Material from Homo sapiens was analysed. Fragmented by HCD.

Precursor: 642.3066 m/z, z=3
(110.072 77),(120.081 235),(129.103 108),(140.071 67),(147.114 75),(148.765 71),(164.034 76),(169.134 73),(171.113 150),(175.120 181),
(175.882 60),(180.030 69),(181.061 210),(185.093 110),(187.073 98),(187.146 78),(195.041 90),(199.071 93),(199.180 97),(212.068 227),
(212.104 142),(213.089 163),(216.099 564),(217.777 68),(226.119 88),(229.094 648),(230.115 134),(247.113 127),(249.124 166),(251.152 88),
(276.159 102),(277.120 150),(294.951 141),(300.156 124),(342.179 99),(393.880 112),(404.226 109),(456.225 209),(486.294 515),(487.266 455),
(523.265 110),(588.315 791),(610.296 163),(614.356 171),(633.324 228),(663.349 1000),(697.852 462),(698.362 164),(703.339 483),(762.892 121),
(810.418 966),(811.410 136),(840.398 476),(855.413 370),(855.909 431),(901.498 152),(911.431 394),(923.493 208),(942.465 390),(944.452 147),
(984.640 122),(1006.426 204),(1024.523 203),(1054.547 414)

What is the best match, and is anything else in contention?
SQGEEGLEALAHDTPSQR
Confidence: very strong, 99%

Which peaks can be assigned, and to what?
y5 588.315, b2 216.099, y6 703.339, y7 840.398, y13 2+ 697.852, y4 487.266, y16 2+ isotope 855.909, y8 911.431, y16 2+ 855.413, y8 2+ 456.225, y9 1024.523, y1 175.120, int. EGL 300.156, b2-NH3 199.071, immonium H 110.072